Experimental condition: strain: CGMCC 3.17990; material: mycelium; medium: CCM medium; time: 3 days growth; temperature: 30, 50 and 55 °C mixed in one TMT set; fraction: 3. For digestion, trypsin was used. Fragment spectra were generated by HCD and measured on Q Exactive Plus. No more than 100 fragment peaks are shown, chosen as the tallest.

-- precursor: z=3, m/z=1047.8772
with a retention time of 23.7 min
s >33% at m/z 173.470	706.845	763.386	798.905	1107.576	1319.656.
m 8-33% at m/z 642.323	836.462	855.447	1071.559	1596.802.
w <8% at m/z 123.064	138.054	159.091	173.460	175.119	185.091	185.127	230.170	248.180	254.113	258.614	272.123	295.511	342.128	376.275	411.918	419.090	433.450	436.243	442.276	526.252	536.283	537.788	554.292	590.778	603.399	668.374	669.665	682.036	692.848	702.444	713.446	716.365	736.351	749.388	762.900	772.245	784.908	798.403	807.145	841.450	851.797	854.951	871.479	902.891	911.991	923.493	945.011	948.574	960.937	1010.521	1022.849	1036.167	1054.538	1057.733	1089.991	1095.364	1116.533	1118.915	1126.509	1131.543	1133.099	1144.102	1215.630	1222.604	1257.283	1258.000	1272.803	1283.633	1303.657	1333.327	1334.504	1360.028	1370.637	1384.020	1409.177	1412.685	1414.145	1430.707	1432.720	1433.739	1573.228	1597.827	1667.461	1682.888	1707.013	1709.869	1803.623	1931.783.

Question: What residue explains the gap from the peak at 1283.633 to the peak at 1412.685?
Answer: A difference of 129.052 is observed; it matches glutamate (E), residue mass 129.043.

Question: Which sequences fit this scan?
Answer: (+229.16)-LRQEDAEPDEIAIIPDPSSPAPEPVAR 99%

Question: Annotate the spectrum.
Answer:
175.119,y1+
442.276,y4+
668.374,y6+
836.462,y8+
923.493,y9+
1010.521,y10+
1107.576,y11+
554.292,y11++
1222.604,y12+
1319.656,y13+
871.479,b5+
436.243,b5++
1071.559,b7+
536.283,b7++
1283.633,b9+
642.323,b9++
1412.685,b10+
706.845,b10++
763.386,b11++
1596.802,b12+
798.905,b12++
855.447,b13++
911.991,b14++
1054.538,b7-NH3+
185.091,int PS
185.127,int IA
254.113,int PSS-H2O
272.123,int PSS
342.128,int EPD
526.252,int PDEIA
230.170,whole tag